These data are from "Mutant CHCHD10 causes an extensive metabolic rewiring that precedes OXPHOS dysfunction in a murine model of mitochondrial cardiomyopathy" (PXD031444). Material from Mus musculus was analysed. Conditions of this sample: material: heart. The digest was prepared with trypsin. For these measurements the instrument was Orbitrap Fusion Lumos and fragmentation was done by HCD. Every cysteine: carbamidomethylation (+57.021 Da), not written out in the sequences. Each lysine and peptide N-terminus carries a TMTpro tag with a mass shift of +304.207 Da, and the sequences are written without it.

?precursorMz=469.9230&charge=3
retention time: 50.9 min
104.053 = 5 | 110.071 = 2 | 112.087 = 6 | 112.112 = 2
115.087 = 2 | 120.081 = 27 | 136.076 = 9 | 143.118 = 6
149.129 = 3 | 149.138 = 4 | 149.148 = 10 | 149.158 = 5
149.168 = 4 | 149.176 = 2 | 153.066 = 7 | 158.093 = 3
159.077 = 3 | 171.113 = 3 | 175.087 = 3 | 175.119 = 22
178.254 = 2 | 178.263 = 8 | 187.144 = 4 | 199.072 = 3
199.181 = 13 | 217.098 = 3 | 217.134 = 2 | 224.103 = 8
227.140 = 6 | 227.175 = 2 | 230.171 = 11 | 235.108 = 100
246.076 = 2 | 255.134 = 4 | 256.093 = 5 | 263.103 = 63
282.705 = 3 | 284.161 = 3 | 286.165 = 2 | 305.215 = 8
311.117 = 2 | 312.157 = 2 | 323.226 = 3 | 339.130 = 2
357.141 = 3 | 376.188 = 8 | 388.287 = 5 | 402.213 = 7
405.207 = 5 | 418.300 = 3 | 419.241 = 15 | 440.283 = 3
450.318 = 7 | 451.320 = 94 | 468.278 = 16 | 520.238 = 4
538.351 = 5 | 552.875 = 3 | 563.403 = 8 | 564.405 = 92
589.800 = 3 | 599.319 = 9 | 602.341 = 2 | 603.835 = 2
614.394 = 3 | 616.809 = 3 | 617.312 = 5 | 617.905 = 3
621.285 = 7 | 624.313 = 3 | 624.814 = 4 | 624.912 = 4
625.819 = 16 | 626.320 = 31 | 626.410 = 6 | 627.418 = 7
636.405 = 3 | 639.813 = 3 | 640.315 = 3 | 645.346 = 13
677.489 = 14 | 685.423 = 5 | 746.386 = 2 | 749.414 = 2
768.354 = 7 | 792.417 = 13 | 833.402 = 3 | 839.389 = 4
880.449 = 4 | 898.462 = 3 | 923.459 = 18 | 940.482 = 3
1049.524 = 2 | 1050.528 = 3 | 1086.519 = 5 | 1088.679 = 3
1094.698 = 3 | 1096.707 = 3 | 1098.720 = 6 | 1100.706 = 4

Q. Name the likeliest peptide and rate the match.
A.
  YMFSRPFR (confidence 99%)

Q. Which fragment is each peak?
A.
- 104.053: imm. M
- 112.087: imm. R-NH3
- 120.081: imm. F
- 136.076: imm. Y
- 158.093: y1-NH3
- 175.119: y1
- 305.215: whole tag
- 402.213: y3-NH3
- 419.241: y3
- 440.283: a1
- 468.278: b1
- 599.319: b2
- 645.346: y5-NH3
- 746.386: b3
- 792.417: y6-NH3
- 923.459: y7-NH3
- 940.482: y7

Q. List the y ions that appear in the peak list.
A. y1, y3 and y7.